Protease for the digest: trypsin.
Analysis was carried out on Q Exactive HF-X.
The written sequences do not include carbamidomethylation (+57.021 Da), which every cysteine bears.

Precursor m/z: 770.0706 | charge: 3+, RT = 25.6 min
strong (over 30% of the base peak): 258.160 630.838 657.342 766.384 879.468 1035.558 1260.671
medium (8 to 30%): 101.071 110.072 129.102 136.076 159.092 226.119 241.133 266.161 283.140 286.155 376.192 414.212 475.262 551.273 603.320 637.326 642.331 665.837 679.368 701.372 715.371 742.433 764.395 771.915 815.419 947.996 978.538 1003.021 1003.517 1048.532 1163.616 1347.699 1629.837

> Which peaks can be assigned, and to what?
y3	376.192
y4	475.262
y5	603.320
y6	766.384
y7	879.468
y8	978.538
y9	1035.558
y10	1163.616
y11	1260.671
y11^2+	630.838
y12	1347.699
y15	1629.837
y15^2+	815.419
y17^2+	947.996
b2	286.155
b3	414.212
b4	551.273
b5	679.368
b9	1048.532
b11^2+	637.326
b12^2+	665.837
b13^2+	715.371
b14^2+	771.915
y18-18^2+	1003.021
y18-17^2+	1003.517
a2	258.160
precursor-17^3+	764.395
int. PQ	226.119
int. HK	266.161
int. PGQ	283.140
immonium Q	101.071
immonium H	110.072
immonium Y	136.076
immonium W	159.092

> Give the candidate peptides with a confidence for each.
WVQHKPGQSPQGVIYQVSNR - almost certain